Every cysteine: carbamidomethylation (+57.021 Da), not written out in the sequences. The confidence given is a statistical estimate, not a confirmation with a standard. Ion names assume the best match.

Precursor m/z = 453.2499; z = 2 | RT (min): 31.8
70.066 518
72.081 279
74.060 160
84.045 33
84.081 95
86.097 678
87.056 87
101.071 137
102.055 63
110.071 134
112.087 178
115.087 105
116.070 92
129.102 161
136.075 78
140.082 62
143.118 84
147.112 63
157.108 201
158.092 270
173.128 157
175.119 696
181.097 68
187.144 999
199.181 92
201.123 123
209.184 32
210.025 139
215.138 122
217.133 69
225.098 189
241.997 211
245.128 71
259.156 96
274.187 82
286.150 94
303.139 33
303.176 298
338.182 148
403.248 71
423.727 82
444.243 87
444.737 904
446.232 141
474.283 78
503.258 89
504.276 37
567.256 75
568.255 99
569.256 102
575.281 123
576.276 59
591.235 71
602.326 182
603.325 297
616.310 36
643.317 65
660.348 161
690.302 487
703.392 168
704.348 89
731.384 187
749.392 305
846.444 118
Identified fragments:
| m/z | ion |
|---|---|
| 175.12 | y1 +R |
| 303.18 | y3 +GA |
| 503.26 | y5 +AE |
| 602.33 | y6 +V |
| 749.39 | y7 +F |
| 403.25 | b3 +RFV |
| 474.28 | b4 +A |
| 603.33 | b5 +E |
| 660.35 | b6 +G |
| 731.38 | b7 +A |
| 157.11 | y1-H2O |
| 158.09 | y1-NH3 |
| 286.15 | y3-NH3 |
| 643.32 | b6-NH3 |
| 703.39 | a7 |
| 444.24 | parent-H2O++ |
| 444.74 | parent-NH3++ |
| 72.08 | immonium V |
| 84.05 | immonium E-H2O |
| 102.06 | immonium E |
| 112.09 | immonium R-NH3 |
Putative IDs:
#1 RFVAEGAR 99%
Modified residues: none
Elemental formula: C39H64N14O11
Precursor error: -2.9 ppm
Explained intensity: 42%
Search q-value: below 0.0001
Taxon: Amycolatopsis mediterranei
Observed mass: 904.485 Da
Residues the ladder does not order: none

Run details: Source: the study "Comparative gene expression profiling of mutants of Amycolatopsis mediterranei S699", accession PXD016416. Sample organism: Amycolatopsis mediterranei S699. Experimental condition: material: cells. Protease for the digest: trypsin. Acquisition was done on Q Exactive.